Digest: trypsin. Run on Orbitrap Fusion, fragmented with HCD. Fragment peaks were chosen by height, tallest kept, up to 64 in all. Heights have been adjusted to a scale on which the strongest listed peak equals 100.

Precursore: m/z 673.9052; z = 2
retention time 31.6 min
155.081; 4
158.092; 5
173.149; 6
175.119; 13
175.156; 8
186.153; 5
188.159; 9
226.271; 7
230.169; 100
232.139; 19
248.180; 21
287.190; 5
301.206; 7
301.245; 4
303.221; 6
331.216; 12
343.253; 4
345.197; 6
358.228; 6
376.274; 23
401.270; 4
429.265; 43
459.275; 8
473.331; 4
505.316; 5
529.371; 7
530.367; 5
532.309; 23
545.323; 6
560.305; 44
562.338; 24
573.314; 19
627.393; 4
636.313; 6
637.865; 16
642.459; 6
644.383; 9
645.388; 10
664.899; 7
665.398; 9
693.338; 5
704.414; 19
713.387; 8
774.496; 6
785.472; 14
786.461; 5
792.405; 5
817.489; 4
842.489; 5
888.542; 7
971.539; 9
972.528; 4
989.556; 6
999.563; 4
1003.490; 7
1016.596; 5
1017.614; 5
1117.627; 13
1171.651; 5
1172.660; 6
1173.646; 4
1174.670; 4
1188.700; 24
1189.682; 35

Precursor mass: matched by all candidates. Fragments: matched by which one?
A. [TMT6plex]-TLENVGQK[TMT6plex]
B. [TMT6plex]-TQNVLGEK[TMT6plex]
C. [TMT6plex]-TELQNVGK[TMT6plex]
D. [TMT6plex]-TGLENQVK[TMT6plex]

The answer is B, [TMT6plex]-TQNVLGEK[TMT6plex]. Compare the matched b and y ions: 5 for A, 12 for B, 4 for C and 4 for D.

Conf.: high
Identified fragments:
m/z 230.169: tag ion
m/z 303.221: a1
m/z 331.216: b1
m/z 376.274: y1
m/z 459.275: b2
m/z 505.316: y2
m/z 545.323: a3
m/z 562.338: y3
m/z 573.314: b3
m/z 664.899: precursor-H2O++
m/z 665.398: precursor-NH3++
m/z 774.496: y5
m/z 785.472: b5
m/z 842.489: b6
m/z 888.542: y6
m/z 971.539: b7
m/z 999.563: y7-NH3
m/z 1016.596: y7